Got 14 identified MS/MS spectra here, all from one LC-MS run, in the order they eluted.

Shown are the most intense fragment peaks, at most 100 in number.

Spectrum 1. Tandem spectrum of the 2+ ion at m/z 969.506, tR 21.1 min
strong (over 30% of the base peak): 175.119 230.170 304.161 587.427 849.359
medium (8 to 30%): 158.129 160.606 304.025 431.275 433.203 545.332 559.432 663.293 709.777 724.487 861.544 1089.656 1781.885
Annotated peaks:
175.119  y1+
230.170  tag ion
304.161  y2+
433.203  y3+
559.432  a1+
587.427  b1+
663.293  y5+
724.487  b2+
849.359  y7+
861.544  b3+
1089.656  b5+
Sequences that fit:
1) (+229.16)-K(+229.16)HHLDGETEEER (99%)

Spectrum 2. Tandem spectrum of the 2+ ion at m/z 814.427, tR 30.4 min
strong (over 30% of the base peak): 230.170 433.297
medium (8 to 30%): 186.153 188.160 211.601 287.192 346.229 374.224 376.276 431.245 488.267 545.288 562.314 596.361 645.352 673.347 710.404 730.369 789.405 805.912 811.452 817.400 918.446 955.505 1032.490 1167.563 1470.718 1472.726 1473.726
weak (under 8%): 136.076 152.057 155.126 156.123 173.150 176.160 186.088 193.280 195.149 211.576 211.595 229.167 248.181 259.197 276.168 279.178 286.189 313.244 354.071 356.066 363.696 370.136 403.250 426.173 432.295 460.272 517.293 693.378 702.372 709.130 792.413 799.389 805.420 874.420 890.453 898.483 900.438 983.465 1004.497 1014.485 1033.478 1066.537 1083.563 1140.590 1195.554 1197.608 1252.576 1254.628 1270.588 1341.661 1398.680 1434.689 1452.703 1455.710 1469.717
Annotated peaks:
136.076  Y immonium
186.088  internal-GQ
230.170  tag ion
259.197  a1+
287.192  b1+
346.229  a2+
374.224  b2+
376.276  y1+
403.250  a3+
431.245  b3+
433.297  y2+
460.272  a4+
488.267  b4+
517.293  a5+
545.288  b5+
596.361  y3+
645.352  a6+
673.347  b6+
693.378  y4-NH3+
702.372  a7+
710.404  y4+
730.369  b7+
789.405  a8+
799.389  b8-H2O+
805.420  parent-H2O++
805.912  parent-NH3++
811.452  y5+
817.400  b8+
890.453  a9+
898.483  y6+
900.438  b9-H2O+
918.446  b9+
955.505  y7+
1004.497  a10+
1014.485  b10-H2O+
1032.490  b10+
1066.537  y8-NH3+
1083.563  y8+
1140.590  y9+
1167.563  a11+
1195.554  b11+
1197.608  y10+
1252.576  b12+
1254.628  y11+
1341.661  y12+
Sequences that fit:
1) (+229.16)-GSGGGQGSTNYGK(+229.16) (99%)

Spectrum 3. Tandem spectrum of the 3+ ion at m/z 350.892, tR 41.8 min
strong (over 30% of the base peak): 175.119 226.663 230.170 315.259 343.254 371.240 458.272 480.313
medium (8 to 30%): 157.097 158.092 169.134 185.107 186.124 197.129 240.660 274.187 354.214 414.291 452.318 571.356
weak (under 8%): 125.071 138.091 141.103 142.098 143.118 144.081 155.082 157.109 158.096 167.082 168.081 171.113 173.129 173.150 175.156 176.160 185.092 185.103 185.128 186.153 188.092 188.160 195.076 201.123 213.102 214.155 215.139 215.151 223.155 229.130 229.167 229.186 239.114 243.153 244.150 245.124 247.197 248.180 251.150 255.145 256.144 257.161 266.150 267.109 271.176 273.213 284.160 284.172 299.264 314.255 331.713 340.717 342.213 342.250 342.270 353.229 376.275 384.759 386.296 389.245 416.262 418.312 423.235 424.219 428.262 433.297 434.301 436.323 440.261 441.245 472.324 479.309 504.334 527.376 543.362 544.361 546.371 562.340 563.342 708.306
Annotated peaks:
157.097  internal-SP-CO
157.109  y1-H2O+
158.092  y1-NH3+
167.082  internal-SP-H2O
169.134  internal-PV-CO
173.129  internal-LS-CO
175.119  y1+
185.092  internal-SP
186.124  y3++
197.129  internal-PV
201.123  internal-LS
223.155  internal-HL-CO
230.170  tag ion
240.660  b2++
251.150  internal-HL
257.161  y2-NH3+
266.150  internal-SPV-H2O
274.187  y2+
284.160  internal-SPV
315.259  a1+
331.713  b4-H2O++
340.717  b4++
343.254  b1+
353.229  y3-H2O+
354.214  y3-NH3+
371.240  y3+
389.245  b5++
440.261  y4-H2O+
441.245  y4-NH3+
452.318  a2+
458.272  y4+
480.313  b2+
571.356  y5+
Sequences that fit:
1) (+229.16)-LHLSPVR (99%)

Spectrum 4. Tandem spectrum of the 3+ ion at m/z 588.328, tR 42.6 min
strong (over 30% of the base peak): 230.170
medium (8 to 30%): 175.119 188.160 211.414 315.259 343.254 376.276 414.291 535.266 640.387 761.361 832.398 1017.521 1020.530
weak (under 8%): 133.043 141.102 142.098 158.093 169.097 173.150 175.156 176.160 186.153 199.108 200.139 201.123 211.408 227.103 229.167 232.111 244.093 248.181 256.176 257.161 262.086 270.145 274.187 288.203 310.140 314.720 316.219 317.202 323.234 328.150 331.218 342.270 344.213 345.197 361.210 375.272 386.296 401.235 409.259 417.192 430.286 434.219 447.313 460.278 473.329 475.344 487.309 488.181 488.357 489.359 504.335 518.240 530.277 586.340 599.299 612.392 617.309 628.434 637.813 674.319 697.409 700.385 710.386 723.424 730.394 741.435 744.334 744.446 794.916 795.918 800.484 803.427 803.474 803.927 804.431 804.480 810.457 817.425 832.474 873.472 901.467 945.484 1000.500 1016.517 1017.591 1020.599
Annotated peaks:
230.170  tag ion
314.720  y3-NH3++
316.219  a1+
323.234  y3++
344.213  b1+
376.276  y1+
401.235  b2+
409.259  y5++
489.359  y2+
530.277  b3+
599.299  b4-H2O+
617.309  b4+
628.434  y3-NH3+
637.813  b10++
710.386  y11++
730.394  b5+
800.484  y5-NH3+
817.425  b6+
Sequences that fit:
1) (+229.16)-NGESLSEGDRLK(+229.16) (90%)

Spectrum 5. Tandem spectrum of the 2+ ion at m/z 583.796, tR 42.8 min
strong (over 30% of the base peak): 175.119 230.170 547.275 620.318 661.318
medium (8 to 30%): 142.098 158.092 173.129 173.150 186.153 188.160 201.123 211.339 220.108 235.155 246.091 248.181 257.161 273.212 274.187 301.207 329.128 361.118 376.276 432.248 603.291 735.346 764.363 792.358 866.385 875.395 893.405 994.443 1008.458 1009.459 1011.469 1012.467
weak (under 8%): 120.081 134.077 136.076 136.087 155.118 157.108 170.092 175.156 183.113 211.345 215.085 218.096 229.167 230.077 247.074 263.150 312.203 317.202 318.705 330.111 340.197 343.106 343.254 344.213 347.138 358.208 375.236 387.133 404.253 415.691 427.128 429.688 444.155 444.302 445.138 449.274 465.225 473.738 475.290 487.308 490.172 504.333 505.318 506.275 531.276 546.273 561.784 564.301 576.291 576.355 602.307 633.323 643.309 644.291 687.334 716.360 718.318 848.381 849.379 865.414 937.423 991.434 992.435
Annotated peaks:
157.108  y1-H2O+
158.092  y1-NH3+
173.129  internal-TV-CO
175.119  y1+
183.113  internal-TV-H2O
201.123  internal-TV
218.096  internal-NM-CO
230.077  internal-DN
230.170  tag ion
246.091  internal-NM
247.074  internal-MD
257.161  y2-NH3+
273.212  a1+
274.187  y2+
301.207  b1+
329.128  internal-NMT-H2O
347.138  internal-NMT
358.208  y3-NH3+
361.118  internal-MDN
375.236  y3+
404.253  a2+
432.248  b2+
506.275  y4+
547.275  b3+
602.307  y5-H2O+
603.291  y5-NH3+
620.318  y5+
633.323  a4+
643.309  b4-H2O+
644.291  b4-NH3+
661.318  b4+
718.318  y6-NH3+
735.346  y6+
764.363  a5+
792.358  b5+
848.381  y7-H2O+
865.414  a6+
866.385  y7+
875.395  b6-H2O+
893.405  b6+
Sequences that fit:
1) (+229.16)-AMDNMTVR (99%)

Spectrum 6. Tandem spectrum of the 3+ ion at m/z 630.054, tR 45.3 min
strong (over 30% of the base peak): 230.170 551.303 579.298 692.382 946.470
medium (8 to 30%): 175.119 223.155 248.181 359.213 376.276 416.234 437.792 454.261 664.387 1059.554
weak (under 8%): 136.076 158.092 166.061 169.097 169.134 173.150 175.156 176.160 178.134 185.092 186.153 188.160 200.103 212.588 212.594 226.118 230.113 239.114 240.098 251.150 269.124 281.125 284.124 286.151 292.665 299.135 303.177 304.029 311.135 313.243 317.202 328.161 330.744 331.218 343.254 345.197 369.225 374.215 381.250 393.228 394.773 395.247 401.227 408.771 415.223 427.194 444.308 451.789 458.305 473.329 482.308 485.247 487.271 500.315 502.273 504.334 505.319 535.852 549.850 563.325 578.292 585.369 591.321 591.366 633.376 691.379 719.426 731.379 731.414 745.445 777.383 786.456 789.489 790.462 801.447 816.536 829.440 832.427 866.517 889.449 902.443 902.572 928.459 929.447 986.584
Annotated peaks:
230.170  tag ion
317.202  a1+
345.197  b1+
376.276  y1+
395.247  b3++
451.789  b4++
500.315  b5++
504.334  y2+
549.850  b6++
585.369  b7++
591.366  y3+
719.426  y4+
789.489  b3+
790.462  y5+
902.572  b4+
986.584  y7+
Sequences that fit:
1) (+229.16)-DSK(+229.16)LPVAQSQK(+229.16) (90%)
Probably co-isolated: (+229.16)-EGYLHIGGTTQQAQR, charge 3, m/z 630.00; its peaks: y1+ 175.119, y2+ 303.177, y3+ 374.215, b2+ 416.234, y4+ 502.273, b3+ 579.298, b4+ 692.382, y6+ 731.379, b5+ 829.440, y7+ 832.427, y8+ 889.449, y9+ 946.470, y10+ 1059.554

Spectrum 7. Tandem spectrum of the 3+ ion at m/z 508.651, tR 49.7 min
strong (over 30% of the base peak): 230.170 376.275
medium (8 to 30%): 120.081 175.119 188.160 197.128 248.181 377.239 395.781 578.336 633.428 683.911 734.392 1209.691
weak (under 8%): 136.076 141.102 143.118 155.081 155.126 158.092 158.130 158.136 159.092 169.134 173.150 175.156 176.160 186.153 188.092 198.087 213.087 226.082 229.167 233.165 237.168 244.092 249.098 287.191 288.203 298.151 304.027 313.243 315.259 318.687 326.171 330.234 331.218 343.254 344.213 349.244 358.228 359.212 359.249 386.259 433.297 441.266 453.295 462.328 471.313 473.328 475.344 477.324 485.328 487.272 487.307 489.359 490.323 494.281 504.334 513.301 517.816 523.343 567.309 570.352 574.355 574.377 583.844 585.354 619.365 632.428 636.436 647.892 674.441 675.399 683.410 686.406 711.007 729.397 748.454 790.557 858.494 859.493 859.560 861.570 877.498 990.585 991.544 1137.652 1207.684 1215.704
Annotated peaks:
120.081  F immonium
230.170  tag ion
349.244  a1+
359.249  y1-NH3+
376.275  y1+
377.239  b1+
395.781  y3++
453.295  y4++
462.328  a2+
490.323  b2+
517.816  y5++
574.355  y6++
619.365  b3+
734.392  b4+
790.557  y3+
Sequences that fit:
1) (+229.16)-FIEDGK(+229.16)K(+229.16) (95%)

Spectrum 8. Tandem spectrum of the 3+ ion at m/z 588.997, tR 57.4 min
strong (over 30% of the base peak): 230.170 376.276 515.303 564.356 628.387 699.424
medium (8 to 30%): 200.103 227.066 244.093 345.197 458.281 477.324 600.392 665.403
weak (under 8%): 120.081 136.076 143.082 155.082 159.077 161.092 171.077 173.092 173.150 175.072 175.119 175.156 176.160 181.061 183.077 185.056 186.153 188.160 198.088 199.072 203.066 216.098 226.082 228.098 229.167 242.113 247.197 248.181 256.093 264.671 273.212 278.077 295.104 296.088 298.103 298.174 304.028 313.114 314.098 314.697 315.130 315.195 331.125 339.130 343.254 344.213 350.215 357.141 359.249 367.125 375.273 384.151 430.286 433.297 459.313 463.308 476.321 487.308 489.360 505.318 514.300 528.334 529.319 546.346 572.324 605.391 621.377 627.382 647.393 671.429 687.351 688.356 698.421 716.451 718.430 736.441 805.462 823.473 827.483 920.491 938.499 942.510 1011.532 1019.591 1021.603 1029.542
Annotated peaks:
155.082  internal-AT-H2O
159.077  internal-SA
173.092  internal-AT
175.072  internal-DS-CO
185.056  internal-DS-H2O
200.103  internal-AQ
203.066  internal-DS
216.098  internal-QD-CO
230.170  tag ion
244.093  internal-QD
313.114  internal-QDS-H2O
315.130  internal-AQD
331.125  internal-QDS
345.197  b1+
359.249  y1-NH3+
376.276  y1+
430.286  a2+
458.281  b2+
459.313  y2-H2O+
477.324  y2+
487.308  a3+
515.303  b3+
546.346  y3-H2O+
564.356  y3+
600.392  a4+
628.387  b4+
647.393  y4-H2O+
665.403  y4+
671.429  a5+
699.424  b5+
718.430  y5-H2O+
736.441  y5+
805.462  y6-H2O+
823.473  y6+
827.483  b6+
920.491  y7-H2O+
938.499  y7+
942.510  b7+
1011.532  b8-H2O+
1029.542  b8+
Sequences that fit:
1) (+229.16)-DLGLAQDSATSTK(+229.16) (99%)

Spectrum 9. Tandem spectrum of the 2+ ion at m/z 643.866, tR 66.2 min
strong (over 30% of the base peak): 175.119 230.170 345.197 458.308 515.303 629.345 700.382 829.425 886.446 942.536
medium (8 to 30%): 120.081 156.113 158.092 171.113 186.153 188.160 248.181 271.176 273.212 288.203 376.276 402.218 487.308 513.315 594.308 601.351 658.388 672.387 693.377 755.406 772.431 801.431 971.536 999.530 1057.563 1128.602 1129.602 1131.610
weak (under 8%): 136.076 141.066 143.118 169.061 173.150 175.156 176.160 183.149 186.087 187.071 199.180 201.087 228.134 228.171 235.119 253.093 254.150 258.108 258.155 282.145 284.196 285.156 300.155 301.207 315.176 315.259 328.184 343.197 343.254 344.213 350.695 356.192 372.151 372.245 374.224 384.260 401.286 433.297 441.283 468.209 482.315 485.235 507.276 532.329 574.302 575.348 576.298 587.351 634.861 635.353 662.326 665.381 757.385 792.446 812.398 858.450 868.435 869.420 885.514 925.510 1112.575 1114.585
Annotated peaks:
143.118  internal-GL-CO
158.092  y1-NH3+
169.061  internal-EG-H2O
171.113  internal-GL
175.119  y1+
186.087  internal-NA
187.071  internal-EG
201.087  internal-AE
228.134  internal-LN
230.170  tag ion
258.108  internal-AEG
271.176  y2-NH3+
282.145  internal-EGL-H2O
284.196  internal-GLL
285.156  internal-GLN
288.203  y2+
300.155  internal-EGL
345.197  b1+
356.192  internal-GLNA
372.151  internal-NAEG
374.224  a2+
384.260  y3-NH3+
401.286  y3+
402.218  b2+
441.283  y4-NH3+
458.308  y4+
487.308  a3+
515.303  b3+
587.351  y5+
601.351  a4+
629.345  b4+
634.861  parent-H2O++
635.353  parent-NH3++
658.388  y6+
672.387  a5+
700.382  b5+
755.406  y7-NH3+
772.431  y7+
801.431  a6+
812.398  b6-NH3+
829.425  b6+
858.450  a7+
868.435  b7-H2O+
869.420  b7-NH3+
885.514  y8+
886.446  b7+
925.510  y9-NH3+
942.536  y9+
971.536  a8+
999.530  b8+
Sequences that fit:
1) (+229.16)-DGLNAEGLLR (99%)

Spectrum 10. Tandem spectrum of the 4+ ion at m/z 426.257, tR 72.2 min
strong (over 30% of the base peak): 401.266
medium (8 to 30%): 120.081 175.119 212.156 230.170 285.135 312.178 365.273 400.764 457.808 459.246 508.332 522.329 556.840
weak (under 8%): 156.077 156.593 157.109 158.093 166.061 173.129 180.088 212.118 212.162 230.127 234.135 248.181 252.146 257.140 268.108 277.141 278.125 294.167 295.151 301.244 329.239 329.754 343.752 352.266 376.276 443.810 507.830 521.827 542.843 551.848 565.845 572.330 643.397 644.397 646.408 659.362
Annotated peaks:
120.081  F immonium
156.593  y2++
157.109  y1-H2O+
158.093  y1-NH3+
175.119  y1+
230.127  y3++
230.170  tag ion
257.140  internal-FH-CO
285.135  internal-FH
294.167  y2-H2O+
295.151  y2-NH3+
301.244  a1+
312.178  y2+
329.239  b1+
343.752  b2++
401.266  b3++
457.808  b4++
459.246  y3+
522.329  b5++
556.840  b6-H2O++
565.845  b6++
572.330  y4+
659.362  y5+
Sequences that fit:
1) (+229.16)-VK(+229.16)DLESLFHR (99%)

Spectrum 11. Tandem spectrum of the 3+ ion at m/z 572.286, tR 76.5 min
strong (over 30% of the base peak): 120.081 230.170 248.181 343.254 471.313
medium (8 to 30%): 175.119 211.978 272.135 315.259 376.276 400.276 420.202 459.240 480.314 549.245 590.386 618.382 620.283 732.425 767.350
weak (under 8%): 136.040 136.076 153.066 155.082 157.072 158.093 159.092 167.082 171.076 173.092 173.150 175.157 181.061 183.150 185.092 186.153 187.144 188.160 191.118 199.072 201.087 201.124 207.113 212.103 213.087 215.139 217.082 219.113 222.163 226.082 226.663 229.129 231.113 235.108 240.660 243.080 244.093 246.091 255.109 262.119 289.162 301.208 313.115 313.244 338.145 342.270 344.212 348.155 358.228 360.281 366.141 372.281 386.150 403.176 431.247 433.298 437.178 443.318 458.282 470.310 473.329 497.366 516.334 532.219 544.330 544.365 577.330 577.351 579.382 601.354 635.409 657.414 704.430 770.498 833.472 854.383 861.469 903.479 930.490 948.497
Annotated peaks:
120.081  F immonium
158.093  y1-NH3+
173.092  internal-AE-CO
175.119  y1+
191.118  internal-FA-CO
199.072  internal-ES-H2O
201.087  internal-AE
207.113  internal-SF-CO
217.082  internal-ES
219.113  internal-FA
226.082  internal-NE-H2O
230.170  tag ion
235.108  internal-SF
244.093  internal-NE
246.091  internal-MN
262.119  internal-FN
272.135  y2-NH3+
289.162  y2+
315.259  a1+
343.254  b1+
348.155  internal-FAE
403.176  y3-NH3+
420.202  y3+
443.318  a2+
471.313  b2+
532.219  y4-NH3+
549.245  y4+
590.386  a3+
601.354  b3-NH3+
618.382  b3+
620.283  y5+
704.430  a4+
732.425  b4+
767.350  y6+
833.472  a5+
854.383  y7+
861.469  b5+
930.490  b6-H2O+
948.497  b6+
Sequences that fit:
1) (+229.16)-IQFNESFAEMNR (99%)

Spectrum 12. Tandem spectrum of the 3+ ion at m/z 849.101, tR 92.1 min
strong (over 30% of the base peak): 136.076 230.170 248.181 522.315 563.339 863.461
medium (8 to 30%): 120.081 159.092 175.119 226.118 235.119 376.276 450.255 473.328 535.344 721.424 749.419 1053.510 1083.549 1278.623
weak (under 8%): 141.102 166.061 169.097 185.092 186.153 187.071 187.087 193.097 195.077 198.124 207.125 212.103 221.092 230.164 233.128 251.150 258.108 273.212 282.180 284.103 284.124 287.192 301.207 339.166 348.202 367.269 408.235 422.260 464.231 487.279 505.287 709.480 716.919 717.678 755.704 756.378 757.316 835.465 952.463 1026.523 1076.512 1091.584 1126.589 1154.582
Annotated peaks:
136.076  Y immonium
159.092  W immonium
175.119  y1+
193.097  internal-YG-CO
198.124  internal-PQ-CO
207.125  internal-PH-CO
221.092  internal-YG
226.118  internal-PQ
230.170  tag ion
235.119  internal-PH
251.150  internal-HL
282.180  internal-ALP
287.192  b1+
348.202  internal-PHL
408.235  y3-NH3+
422.260  a2+
450.255  b2+
505.287  y4-NH3+
522.315  y4+
535.344  a3+
563.339  b3+
721.424  a4+
749.419  b4+
757.316  internal-PQTWED
835.465  a5+
863.461  b5+
952.463  y7+
1026.523  b6+
1053.510  y8+
1083.549  b7+
1126.589  a8+
1154.582  b8+
1278.623  y10+
Sequences that fit:
1) (+229.16)-GYIWNYGALPQTWEDPHLR (99%)

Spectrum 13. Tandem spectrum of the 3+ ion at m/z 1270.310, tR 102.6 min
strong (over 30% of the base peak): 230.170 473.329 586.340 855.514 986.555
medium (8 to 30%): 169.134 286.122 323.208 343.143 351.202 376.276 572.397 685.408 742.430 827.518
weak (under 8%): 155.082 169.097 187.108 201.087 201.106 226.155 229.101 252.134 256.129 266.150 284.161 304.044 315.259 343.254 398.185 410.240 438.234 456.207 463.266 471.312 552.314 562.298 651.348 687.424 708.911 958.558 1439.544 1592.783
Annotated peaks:
155.082  internal-PG
169.097  internal-AP
187.108  internal-VS
201.087  internal-EA
201.106  internal-MP-CO
229.101  internal-MP
230.170  tag ion
252.134  internal-PGP
256.129  internal-PAS
266.150  internal-PVS-H2O
284.161  internal-PVS
286.122  internal-PMG
315.259  a1+
343.143  internal-PMGG
343.254  b1+
351.202  internal-VPGP
376.276  y1+
438.234  internal-PGPVS
456.207  internal-PASEA
471.312  b2+
473.329  y2+
572.397  y3+
586.340  b3+
685.408  b4+
687.424  y4+
742.430  b5+
827.518  a6+
855.514  b6+
958.558  a7+
986.555  b7+
Sequences that fit:
1) (+229.16)-IQDVGLMPMGGMVPGPVSAAAPASEAAEEEDVPK(+229.16) (90%)

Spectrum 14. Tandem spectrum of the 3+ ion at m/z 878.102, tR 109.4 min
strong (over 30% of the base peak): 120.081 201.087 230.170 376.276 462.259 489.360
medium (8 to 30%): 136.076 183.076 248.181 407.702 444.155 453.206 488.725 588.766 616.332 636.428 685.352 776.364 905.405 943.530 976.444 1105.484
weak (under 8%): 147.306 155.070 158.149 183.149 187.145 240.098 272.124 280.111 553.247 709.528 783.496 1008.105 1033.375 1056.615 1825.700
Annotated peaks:
120.081  F immonium
183.076  internal-EA-H2O
201.087  internal-EA
230.170  tag ion
272.124  internal-AEA
376.276  y1+
444.155  internal-PGC(+57.02)E
462.259  b2+
489.360  y2+
616.332  b4+
636.428  y3+
776.364  b5+
783.496  y4+
905.405  b6+
943.530  y5+
976.444  b7+
1056.615  y6+
1105.484  b8+
Sequences that fit:
1) (+229.16)-MTPGC(+57.02)EAEAEAEALC(+57.02)FFIK(+229.16) (99%)

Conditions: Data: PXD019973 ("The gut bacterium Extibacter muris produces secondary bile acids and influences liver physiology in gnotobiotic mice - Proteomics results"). The specimen is from Mus musculus. Proteins were digested with trypsin. Mass spectrometer used: Q Exactive HF.